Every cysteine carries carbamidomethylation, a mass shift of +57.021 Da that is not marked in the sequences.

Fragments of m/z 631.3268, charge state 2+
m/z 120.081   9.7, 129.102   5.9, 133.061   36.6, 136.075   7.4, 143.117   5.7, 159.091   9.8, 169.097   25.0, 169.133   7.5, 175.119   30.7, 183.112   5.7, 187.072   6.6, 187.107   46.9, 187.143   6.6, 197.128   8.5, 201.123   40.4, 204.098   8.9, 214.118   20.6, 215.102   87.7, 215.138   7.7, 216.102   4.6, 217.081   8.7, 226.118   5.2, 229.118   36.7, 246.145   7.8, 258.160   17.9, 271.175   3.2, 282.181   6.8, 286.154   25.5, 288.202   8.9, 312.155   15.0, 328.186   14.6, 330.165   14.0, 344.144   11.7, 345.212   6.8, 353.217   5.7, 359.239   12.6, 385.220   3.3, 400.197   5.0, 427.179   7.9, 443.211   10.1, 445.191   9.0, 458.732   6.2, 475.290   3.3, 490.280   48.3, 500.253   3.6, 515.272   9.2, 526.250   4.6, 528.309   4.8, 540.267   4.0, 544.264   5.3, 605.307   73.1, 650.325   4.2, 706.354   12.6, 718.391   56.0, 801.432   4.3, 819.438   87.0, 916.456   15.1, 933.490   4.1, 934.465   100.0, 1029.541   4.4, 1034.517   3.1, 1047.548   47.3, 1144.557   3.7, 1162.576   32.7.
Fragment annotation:
| m/z | ion |
|---|---|
| 175.119 | y1 |
| 288.202 | y2 |
| 359.239 | y3 |
| 490.280 | y4 |
| 605.307 | y5 |
| 718.391 | y6 |
| 819.438 | y7 |
| 934.465 | y8 |
| 1047.548 | y9 |
| 1162.576 | y10 |
| 215.102 | b2 |
| 328.186 | b3 |
| 443.211 | b4 |
| 544.264 | b5 |
| 271.175 | y2-NH3 |
| 801.432 | y7-H2O |
| 916.456 | y8-H2O |
| 458.732 | y8-H2O 2+ |
| 1029.541 | y9-H2O |
| 515.272 | y9-H2O 2+ |
| 1144.557 | y10-H2O |
| 526.250 | b5-H2O |
| 187.107 | a2 |
| 187.143 | int(TL-CO) |
| 197.128 | int(TL-H2O) |
| 201.123 | int(DL-CO) |
| 215.138 | int(TL) |
| 217.081 | int(DT) |
| 229.118 | int(DL) |
| 312.155 | int(LDT-H2O) |
| 330.165 | int(LDT) |
| 344.144 | int(DLD) |
| 445.191 | int(DLDT) |
Sequence: VDLDTLDMALR
Probability: 0.99
Molecular formula: C53H92N14O19S | Calculated mass: 1260.6384 Da | Backbone bonds with an ion: 10 of 10 | Protein's organism: Giardia intestinalis

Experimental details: The sample was sourced from Giardia lamblia ATCC 50803. Recorded for this sample: material: trophozoite cells; medium: TYI-S-33; strain: WB-C6; genotype: parental, metronidazole sensitive. Protein digestion was performed with trypsin. Instrument: Q Exactive Plus (fragmentation by HCD).